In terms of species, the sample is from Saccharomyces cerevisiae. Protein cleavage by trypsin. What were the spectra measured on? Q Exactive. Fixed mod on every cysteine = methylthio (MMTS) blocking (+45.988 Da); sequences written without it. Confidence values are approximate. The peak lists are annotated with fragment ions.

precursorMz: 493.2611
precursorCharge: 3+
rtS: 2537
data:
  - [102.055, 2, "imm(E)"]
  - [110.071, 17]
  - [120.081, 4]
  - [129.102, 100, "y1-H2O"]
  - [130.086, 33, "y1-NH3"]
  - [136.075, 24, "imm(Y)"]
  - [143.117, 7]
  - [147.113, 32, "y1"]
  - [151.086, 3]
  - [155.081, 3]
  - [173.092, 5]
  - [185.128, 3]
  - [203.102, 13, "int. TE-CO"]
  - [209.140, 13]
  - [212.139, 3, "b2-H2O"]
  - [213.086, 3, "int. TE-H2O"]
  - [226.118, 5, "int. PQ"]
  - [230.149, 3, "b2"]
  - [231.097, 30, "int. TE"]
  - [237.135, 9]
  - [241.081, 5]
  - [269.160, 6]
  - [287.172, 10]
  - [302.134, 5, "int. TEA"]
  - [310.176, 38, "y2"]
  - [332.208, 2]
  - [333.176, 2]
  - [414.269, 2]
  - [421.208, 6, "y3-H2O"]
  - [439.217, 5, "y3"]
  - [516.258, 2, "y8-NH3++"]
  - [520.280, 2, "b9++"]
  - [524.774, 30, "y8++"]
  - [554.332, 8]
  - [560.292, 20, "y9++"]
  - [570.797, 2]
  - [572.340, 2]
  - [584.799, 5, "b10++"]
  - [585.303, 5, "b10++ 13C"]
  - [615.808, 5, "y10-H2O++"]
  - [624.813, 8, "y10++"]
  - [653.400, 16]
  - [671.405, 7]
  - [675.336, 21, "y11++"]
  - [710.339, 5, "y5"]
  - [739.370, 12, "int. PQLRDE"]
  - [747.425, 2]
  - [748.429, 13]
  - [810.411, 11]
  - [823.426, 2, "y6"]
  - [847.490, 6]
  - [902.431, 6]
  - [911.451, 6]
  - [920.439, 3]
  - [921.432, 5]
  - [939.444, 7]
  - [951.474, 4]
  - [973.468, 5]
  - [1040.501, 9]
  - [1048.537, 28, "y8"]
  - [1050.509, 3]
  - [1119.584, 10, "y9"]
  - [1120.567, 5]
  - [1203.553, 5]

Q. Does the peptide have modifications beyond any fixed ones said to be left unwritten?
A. Modifications to report: none.

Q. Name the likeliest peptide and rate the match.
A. KTEAPQLRDEYK
Certainty: secure, 99%

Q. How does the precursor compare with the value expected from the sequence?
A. The calculated value is m/z 493.2597, and the resulting error is +2.8 ppm.

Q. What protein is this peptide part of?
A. Casein kinase I homolog 1 (YCK1, P23291), residues 103 to 114.

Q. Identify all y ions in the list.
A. y1, y2, y3, y5, y6, y8, y9, y10 and y11.